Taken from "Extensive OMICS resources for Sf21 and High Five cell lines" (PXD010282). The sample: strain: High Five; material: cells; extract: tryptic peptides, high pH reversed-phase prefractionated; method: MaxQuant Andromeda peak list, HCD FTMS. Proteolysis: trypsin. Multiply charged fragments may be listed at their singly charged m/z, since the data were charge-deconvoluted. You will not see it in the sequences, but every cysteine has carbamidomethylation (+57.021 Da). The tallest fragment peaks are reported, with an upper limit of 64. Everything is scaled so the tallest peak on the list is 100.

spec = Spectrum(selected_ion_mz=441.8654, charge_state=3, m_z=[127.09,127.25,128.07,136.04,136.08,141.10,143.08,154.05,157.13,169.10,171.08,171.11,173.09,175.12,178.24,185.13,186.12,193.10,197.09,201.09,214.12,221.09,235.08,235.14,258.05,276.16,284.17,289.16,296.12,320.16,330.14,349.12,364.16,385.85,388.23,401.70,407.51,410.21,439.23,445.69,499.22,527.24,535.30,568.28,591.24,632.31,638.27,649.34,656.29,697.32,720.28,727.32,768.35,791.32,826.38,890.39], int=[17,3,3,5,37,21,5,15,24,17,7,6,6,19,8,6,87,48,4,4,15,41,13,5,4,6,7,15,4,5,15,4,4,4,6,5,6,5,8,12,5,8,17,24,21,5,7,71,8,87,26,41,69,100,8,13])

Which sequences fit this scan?
NVGYVAECM(+15.99)HK - high

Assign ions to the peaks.
imm. Y: 136.08
a2: 186.12
b2-17: 197.09
b2: 214.12
y2: 284.17
y4^2: 296.12
int. VGY: 320.16
y7^2: 445.69
y4-64: 527.24
y4: 591.24
y5-64: 656.29
y5: 720.28
y6-64: 727.32
y6: 791.32
y7: 890.39

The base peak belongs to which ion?
It is y6 at m/z 791.32: the last 6 residues (AECMHK), charge 1+.

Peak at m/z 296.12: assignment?
m/z 296.12 is identified as y4^2, representing the last 4 residues (CMHK), charge 2+.

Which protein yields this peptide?
Aspartate aminotransferase (LOC113493187, A0A7E5VEX4, Trichoplusia ni), residues 416 to 426.